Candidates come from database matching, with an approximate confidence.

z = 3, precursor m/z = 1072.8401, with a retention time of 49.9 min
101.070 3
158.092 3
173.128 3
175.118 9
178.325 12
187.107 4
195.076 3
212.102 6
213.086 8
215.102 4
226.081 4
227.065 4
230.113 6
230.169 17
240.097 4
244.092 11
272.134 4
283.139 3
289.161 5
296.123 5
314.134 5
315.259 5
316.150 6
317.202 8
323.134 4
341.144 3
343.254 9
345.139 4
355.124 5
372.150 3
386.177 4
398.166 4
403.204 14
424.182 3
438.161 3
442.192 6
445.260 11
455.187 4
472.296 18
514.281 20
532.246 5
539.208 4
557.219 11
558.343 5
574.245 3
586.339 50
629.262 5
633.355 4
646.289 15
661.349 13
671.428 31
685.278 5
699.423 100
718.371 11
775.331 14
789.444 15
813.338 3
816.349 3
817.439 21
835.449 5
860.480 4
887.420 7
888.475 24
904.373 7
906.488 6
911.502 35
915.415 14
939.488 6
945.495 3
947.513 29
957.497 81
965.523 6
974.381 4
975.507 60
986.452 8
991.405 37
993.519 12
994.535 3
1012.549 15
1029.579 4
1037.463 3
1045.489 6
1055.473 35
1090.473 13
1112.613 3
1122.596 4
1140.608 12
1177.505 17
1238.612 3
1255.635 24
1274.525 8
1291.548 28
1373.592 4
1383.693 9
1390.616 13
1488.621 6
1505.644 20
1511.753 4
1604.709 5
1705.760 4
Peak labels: 175.118 y1 +R, 289.161 y2 +N, 403.204 y3 +N, 532.246 y4 +E, 646.289 y5 +N, 775.331 y6 +E, 904.373 y7 +E, 991.405 y8 +S, 1090.473 y9 +V, 1177.505 y10 +S, 1291.548 y11 +N, 1390.616 y12 +V, 1505.644 y13 +D, 1604.709 y14 +V, 1705.760 y15 +T, 343.254 b1 +[+229.1629]-L, 472.296 b2 +E, 586.339 b3 +N, 699.423 b4 +L, 911.502 b6 +PD, 1012.549 b7 +T, 1140.608 b8 +Q, 1255.635 b9 +D, 1383.693 b10 +Q, 1511.753 b11 +Q, 158.092 y1-NH3, 272.134 y2-NH3, 386.177 y3-NH3, 629.262 y5-NH3, 974.381 y8-NH3, 1274.525 y11-NH3, 1373.592 y12-NH3, 1488.621 y13-NH3, 994.535 b7-H2O, 1122.596 b8-H2O, 1238.612 b9-NH3, 315.259 a1, 558.343 a3, 671.428 a4, 1112.613 a8, 187.107 internal SV, 212.102 internal TQ-H2O, 213.086 internal PD, 215.102 internal VD, 226.081 internal EN-H2O, 230.113 internal TQ, 244.092 internal EN, 296.123 internal PDT-H2O, 314.134 internal PDT, 316.150 internal TVD, 345.139 internal DTQ, 372.150 internal QDQ, 442.192 internal PDTQ, 557.219 internal PDTQD, 685.278 internal PDTQDQ, 101.070 immonium Q, 230.169 cleaved tag
Proposed sequence: [+229.1629]-LENLPDTQDQQTVDVNSVSEENENNR
Posterior probability: 99%
Other contenders: none in contention
PTMs: a TMT 6/10/11-plex tag on the N-terminus
Theoretical neutral mass: 3215.5017 Da
Precursor mass error: -1.0 ppm
Share of listed intensity explained: 59%
Bond coverage: 24 of 25
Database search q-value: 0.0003
From protein: STE20-like serine/threonine-protein kinase (Slk, O54988)
Protein's organism: Mus musculus

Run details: The sample was prepared from Mus musculus. The sample: strain: C57BL/6J; material: quadriceps muscle; extract: TiO2 phosphopeptide enrichment (acetyl-lysine flow-through); sex: female; mixed groups: young, aged, aged + Corylin, pooled reference. Protease used: trypsin. Instrument of acquisition: Orbitrap Fusion Lumos.